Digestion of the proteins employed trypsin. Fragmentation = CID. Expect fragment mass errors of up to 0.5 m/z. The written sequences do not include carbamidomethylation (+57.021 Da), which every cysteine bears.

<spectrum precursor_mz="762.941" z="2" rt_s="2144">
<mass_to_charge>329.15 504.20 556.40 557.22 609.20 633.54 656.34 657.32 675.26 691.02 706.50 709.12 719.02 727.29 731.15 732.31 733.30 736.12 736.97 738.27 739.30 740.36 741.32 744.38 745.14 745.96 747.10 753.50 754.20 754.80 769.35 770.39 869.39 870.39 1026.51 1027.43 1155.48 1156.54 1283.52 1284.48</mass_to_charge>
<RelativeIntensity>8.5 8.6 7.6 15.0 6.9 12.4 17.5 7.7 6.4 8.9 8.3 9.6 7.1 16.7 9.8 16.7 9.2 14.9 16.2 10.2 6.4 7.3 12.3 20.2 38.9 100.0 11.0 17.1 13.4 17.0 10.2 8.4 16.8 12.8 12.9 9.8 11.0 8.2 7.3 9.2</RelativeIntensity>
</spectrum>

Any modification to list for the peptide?
The answer is no.

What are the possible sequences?
LKQEGSIIVVEGPR
Match confidence: 99%

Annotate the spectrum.
y6	656.34
b8	869.39
y5	557.22
y10	1026.51
y11	1155.48
b7-H2O	738.27
y7	769.35
y10 isotope	1027.43
y3	329.15
y13++	706.50
y11 isotope	1156.54
y6 isotope	657.32
b5	556.40
y12	1283.52

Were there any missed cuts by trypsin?
Yes: after K2 (1 in all).